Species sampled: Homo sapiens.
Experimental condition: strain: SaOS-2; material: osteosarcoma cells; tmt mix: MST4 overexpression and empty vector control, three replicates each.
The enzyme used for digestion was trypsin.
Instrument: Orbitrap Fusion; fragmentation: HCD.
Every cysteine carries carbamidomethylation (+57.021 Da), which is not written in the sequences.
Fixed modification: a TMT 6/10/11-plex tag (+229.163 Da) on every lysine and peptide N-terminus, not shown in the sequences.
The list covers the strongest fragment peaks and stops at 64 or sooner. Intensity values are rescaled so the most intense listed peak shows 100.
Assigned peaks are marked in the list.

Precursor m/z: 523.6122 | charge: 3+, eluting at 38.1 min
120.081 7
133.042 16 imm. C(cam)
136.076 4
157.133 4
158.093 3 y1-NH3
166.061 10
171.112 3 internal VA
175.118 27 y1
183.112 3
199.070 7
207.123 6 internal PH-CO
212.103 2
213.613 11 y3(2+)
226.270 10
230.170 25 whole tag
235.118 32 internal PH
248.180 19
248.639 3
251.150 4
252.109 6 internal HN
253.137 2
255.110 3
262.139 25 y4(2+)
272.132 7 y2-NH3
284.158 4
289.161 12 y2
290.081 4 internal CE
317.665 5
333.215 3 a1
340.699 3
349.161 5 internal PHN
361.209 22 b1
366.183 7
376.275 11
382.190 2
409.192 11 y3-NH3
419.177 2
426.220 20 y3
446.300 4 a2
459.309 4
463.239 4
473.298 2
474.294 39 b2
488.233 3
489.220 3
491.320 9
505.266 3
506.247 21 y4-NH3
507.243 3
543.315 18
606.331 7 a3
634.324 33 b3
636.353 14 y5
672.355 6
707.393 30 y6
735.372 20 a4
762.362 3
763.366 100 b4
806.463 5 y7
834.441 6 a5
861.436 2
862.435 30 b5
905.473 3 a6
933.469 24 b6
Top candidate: MLCEVAIPHNR
Confidence: 0.99
Other candidates: none
Chemical formula: C64[13C]4H114N19[15N]O18S2
Monoisotopic mass: 1567.8166 Da
Precursor mass error: -1.2 ppm
Intensity explained: 77%
Backbone bonds with an ion: 10 of 10
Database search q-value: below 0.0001
Protein: Kinesin-like protein KIF18A (KIF18A, Q8NI77)
Residues: 747-757
Organism: Homo sapiens
Neutral mass: 1567.815 Da
Order taken from the database: none